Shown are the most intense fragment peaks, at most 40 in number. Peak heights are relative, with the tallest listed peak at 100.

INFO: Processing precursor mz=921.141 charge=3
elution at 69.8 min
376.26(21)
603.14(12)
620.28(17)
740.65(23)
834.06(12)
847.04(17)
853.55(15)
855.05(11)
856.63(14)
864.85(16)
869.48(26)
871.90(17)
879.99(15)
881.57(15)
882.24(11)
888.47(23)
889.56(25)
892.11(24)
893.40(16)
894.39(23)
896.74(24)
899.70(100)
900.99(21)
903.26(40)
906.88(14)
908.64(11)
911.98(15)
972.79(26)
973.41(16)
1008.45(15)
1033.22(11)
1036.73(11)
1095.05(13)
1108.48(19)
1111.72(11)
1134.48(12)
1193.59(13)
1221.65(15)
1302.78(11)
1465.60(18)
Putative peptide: (+229.16)-VEDM(+15.99)AELTC(+57.02)LN(+0.98)EASVLHNLK(+229.16)
Chance of being right: 80%
Lower-ranked matches: anything else [20%]
Measured neutral mass: 2760.401 Da
Assignments: 740.65 -> y4; 376.26 -> y1; 620.28 -> y9(2+); 864.85 -> y13(2+); 853.55 -> y5; 1221.65 -> y9-18; 1193.59 -> b19(2+); 1095.05 -> y17(2+); 1134.48 -> b8

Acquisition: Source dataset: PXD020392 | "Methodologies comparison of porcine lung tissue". Species of origin: Sus scrofa domesticus. The study compares lung proteomes of control pigs and pigs that breathed hydrogen sulfide, using this as a test case for MS2, SPS-MS3 and real-time-search MS3 acquisition of TMT-labelled peptides. All conditions are pooled in one TMT 11-plex, so each run holds a mix of control and H2S samples and differs only in acquisition method. Sample details: material: lung tissue; tmt mix: control and hydrogen sulfide inhalation lung samples; fraction: fraction 4. Cleaved with trypsin. Instrument = Orbitrap Fusion Lumos; fragmentation = CID. Fragment tolerance: 0.5 m/z.